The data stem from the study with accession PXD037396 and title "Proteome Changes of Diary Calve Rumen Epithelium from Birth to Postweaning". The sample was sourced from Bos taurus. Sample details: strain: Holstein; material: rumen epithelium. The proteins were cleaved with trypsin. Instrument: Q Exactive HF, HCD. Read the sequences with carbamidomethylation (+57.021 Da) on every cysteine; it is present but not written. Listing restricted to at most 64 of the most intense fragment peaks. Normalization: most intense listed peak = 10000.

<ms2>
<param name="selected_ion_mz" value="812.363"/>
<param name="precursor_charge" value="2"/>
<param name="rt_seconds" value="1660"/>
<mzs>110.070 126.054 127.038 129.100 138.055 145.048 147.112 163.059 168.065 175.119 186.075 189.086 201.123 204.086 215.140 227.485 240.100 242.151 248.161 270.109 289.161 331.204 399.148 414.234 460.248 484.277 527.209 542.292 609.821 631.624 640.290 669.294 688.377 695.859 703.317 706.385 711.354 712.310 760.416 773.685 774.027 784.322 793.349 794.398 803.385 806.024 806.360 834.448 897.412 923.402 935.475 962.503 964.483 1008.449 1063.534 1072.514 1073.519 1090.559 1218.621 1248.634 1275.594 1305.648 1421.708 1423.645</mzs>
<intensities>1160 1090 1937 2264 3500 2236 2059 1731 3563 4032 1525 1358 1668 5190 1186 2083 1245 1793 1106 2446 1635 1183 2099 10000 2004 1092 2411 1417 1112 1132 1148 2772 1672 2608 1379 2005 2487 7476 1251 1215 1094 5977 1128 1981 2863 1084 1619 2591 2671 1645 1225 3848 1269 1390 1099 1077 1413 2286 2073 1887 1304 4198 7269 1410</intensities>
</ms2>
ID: LSPGDEQIN[Deamidated]CFNTK (likely)
Peak labels: y1-18 at 129.100 | y1 at 147.112 | b2 at 201.123 | y2 at 248.161 | y5 at 669.294 | y12(2+) at 712.310 | y6 at 784.322 | y7 at 897.412 | y8-17 at 1008.449